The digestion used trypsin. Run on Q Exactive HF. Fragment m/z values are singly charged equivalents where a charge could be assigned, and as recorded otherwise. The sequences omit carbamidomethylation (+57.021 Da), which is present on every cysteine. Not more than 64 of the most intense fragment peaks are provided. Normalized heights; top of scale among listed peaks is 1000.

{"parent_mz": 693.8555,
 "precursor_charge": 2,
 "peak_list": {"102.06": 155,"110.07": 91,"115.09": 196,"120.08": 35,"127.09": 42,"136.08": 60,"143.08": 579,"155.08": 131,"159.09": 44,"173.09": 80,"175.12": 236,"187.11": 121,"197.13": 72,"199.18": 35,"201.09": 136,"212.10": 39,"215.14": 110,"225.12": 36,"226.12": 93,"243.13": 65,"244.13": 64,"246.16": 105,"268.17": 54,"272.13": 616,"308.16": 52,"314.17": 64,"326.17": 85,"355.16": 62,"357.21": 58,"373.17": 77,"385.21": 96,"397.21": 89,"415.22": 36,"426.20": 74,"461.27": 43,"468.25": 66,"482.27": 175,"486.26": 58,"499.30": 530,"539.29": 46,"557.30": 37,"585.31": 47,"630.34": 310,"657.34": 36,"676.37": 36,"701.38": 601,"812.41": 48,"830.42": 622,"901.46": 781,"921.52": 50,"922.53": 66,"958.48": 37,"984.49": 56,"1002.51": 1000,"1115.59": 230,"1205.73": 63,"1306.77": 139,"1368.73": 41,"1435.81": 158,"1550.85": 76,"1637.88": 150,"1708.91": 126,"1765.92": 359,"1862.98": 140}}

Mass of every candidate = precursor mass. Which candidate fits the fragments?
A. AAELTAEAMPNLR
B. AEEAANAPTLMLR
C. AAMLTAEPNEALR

Answer: A
Match counts for b and y ions: 13 for A, 2 for B and 3 for C.

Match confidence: confident
Explained peaks: {"imm. E": 102.06, "a2": 115.09, "b2": 143.08, "internal TA-H2O": 155.08, "internal TA": 173.09, "y1": 175.12, "internal LT-H2O": 197.13, "internal AE": 201.09, "internal PN": 212.10, "internal LT": 215.14, "internal EL-H2O": 225.12, "internal EL": 243.13, "a3": 244.13, "b3": 272.13, "internal AEL": 314.17, "a4": 357.21, "internal TAEA": 373.17, "b4": 385.21, "internal AELT": 415.22, "b5-H2O": 468.25, "y4-NH3": 482.27, "b5": 486.26, "y4": 499.30, "b6-H2O": 539.29, "b6": 557.30, "y5": 630.34, "y6": 701.38, "y7-H2O": 812.41, "y7": 830.42, "y8": 901.46, "y9-H2O": 984.49, "y9": 1002.51, "y10": 1115.59}